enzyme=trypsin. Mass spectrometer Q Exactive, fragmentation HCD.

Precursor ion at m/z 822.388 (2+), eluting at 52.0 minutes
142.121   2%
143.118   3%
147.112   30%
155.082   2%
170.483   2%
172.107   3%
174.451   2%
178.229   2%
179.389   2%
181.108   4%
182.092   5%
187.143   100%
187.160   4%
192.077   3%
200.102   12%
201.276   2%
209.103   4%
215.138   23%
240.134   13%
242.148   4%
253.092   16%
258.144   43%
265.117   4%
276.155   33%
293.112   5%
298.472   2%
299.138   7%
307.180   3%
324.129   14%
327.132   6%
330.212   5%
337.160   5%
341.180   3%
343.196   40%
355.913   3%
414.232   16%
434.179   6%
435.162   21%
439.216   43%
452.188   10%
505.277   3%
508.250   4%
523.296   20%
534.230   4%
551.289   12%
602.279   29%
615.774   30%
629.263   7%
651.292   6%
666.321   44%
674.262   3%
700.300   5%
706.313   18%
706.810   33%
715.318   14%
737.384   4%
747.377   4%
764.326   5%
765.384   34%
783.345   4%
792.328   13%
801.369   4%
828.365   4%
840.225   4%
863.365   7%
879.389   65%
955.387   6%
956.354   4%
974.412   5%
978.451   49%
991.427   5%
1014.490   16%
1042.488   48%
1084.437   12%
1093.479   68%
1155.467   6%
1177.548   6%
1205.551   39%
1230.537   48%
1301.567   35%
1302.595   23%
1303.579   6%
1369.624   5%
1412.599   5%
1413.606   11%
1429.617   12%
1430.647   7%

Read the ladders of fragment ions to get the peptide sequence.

Precursor record: m/z 822.388 | charge 2+ | neutral mass 1642.761 Da.

y series, read from the C-terminus, starting from water plus a proton (19.018):
y1 147.112: +128.094 = K
y2 276.155: +129.043 = E
y3 439.216: +163.061 = Y
y4 602.279: +163.063 = Y
y 879.389: +277.110 = possibly N + Y
y 978.451: +99.062 = V
y 1093.479: +115.028 = D
y 1230.537: +137.058 = H
y 1301.567: +71.030 = A
y 1429.617: +128.050 = Q
From the final y ion to the full peptide (MH+): 214.15 = possibly L/I + T

b series, reading in from the N-terminus, initial value a proton (1.007):
b2 215.138: +214.131 = possibly L/I + T
b3 343.196: +128.058 = Q
b4 414.232: +71.036 = A
b5 551.289: +137.057 = H
b6 666.321: +115.032 = D
b7 765.384: +99.063 = V
b 1042.488: +277.104 = possibly N + Y
b 1205.551: +163.063 = Y
Delta mass, final b ion to full peptide (MH+ minus water): 420.21 = a stretch that the mass alone does not identify

Result: <gap 214.131>QAHDV<gap 277.104>YYEK, incomplete where a mass is shown.

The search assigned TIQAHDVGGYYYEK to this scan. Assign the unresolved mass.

214.131 Da is TI, whose residues add up to 214.132.
277.104 Da is GGY, whose residues add up to 277.106.
The whole peptide comes to 1642.763 Da, against 1642.761 measured.

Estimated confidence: almost certain
Fragment ions: 147.112: y1, 172.107: int. QA-CO, 181.108: int. AH-CO, 187.143: a2, 200.102: int. QA, 209.103: int. AH, 215.138: b2, 242.148: int. IQ, 253.092: int. HD, 258.144: y2-H2O, 265.117: int. YE-CO, 276.155: y2, 293.112: int. YE, 299.138: int. YY-CO, 324.129: int. AHD, 327.132: int. YY, 337.160: int. QAH, 343.196: b3, 414.232: b4, 439.216: y3, 452.188: int. QAHD, 523.296: a5, 551.289: b5, 602.279: y4, 615.774: y10^2, 651.292: y11^2, 666.321: b6, 706.313: y12-H2O^2, 706.810: y12-NH3^2, 715.318: y12^2, 747.377: b7-H2O, 765.384: b7, 879.389: y7, 978.451: y8, 1014.490: a10, 1042.488: b10, 1093.479: y9, 1205.551: b11, 1230.537: y10, 1301.567: y11, 1412.599: y12-NH3, 1429.617: y12